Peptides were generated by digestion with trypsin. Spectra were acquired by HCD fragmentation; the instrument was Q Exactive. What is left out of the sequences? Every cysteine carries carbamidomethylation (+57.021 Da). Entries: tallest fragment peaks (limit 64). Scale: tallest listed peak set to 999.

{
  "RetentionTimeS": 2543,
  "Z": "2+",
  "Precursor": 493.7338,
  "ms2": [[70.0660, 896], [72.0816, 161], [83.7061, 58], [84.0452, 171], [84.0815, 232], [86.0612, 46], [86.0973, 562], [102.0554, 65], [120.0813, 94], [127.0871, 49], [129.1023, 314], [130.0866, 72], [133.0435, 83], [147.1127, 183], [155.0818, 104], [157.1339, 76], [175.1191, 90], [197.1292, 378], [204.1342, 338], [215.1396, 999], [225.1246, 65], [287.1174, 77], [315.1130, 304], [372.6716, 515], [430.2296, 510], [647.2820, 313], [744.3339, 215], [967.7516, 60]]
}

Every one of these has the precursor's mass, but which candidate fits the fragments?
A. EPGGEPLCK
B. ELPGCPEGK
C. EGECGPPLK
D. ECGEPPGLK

The answer is B, ELPGCPEGK.

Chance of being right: 0.99
Marked peaks: 147.1127 y1; 204.1342 y2; 430.2296 y4; 647.2820 y6; 744.3339 y7; 372.6716 y7(2+); 129.1023 y1-H2O; 130.0866 y1-NH3; 287.1174 y5-NH3(2+); 225.1246 b2-H2O; 102.0554 a1; 215.1396 a2; 127.0871 PG-CO internal; 155.0818 PG internal; 315.1130 PGC internal; 70.0660 imm. P; 84.0452 imm. E-H2O; 84.0815 imm. K-NH3; 86.0973 imm. L/I; 133.0435 imm. C(cam)